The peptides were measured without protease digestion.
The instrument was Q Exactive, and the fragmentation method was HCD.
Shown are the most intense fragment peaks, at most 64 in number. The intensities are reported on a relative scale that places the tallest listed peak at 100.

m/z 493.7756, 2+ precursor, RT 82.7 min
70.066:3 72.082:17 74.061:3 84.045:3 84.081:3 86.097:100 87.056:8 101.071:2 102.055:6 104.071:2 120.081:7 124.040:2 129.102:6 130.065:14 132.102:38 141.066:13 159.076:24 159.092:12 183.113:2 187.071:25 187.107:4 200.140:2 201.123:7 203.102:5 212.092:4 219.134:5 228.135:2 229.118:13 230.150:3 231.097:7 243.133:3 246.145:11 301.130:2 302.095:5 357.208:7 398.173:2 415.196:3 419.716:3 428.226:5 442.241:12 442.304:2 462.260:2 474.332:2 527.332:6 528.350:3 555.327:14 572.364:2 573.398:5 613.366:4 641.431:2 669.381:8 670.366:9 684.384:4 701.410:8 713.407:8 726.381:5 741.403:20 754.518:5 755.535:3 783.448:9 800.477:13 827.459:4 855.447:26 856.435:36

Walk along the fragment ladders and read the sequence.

Neutral precursor mass: 985.537 Da, from m/z 493.7756 at charge 2+.

Take water plus a proton (19.018) as the start and read the y series from the C-terminus:
y1 132.102: +113.084 = L/I
y2 246.145: +114.043 = N
y ion 701.410: +455.265 = a gap of unknown composition
y ion 800.477: +99.067 = V
Gap between the last y ion and the whole peptide (MH+): 186.07 = maybe W, or A + D, or E + G; order not shown

The b ladder begins at 1.007 (a proton) and is read from the N-terminus:
b ion 187.071: +186.064 = maybe W, or A + D, or E + G; order not shown
b ion 442.241: +255.170 = maybe R + V; order not shown
b ion 555.327: +113.086 = L/I
b ion 741.403: +186.076 = W
b ion 855.447: +114.044 = N
Delta (MH+ - H2O - last b): 113.09 = L/I

From b 442.241, y 701.410 and the neutral mass: 156.10 = R

Reading, N- to C-terminus: <gap 186.064>VRLWNL (unresolved stretches are given as masses). Each L may be isoleucine.

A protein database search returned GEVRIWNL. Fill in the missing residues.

Gap 186.064 -> GE (186.064)
Its calculated mass is 985.535 Da, and the precursor gives 985.537.

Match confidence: 99%
Peak labels: y1 at 132.102; y2 at 246.145; y5 at 701.410; y6 at 800.477; b2 at 187.071; b4 at 442.241; b5 at 555.327; b6 at 741.403; b7 at 855.447; b7^2+ at 428.226; y2-18 at 228.135; y2-17 at 229.118; y3-17 at 415.196; y5-17 at 684.384; y6-17 at 783.448; b7-17^2+ at 419.716; a2 at 159.076; a5 at 527.332; a6 at 713.407; internal WN at 301.130; imm(V) at 72.082; imm(E-18) at 84.045; imm(L/I) at 86.097; imm(N) at 87.056; imm(E) at 102.055; imm(W) at 159.092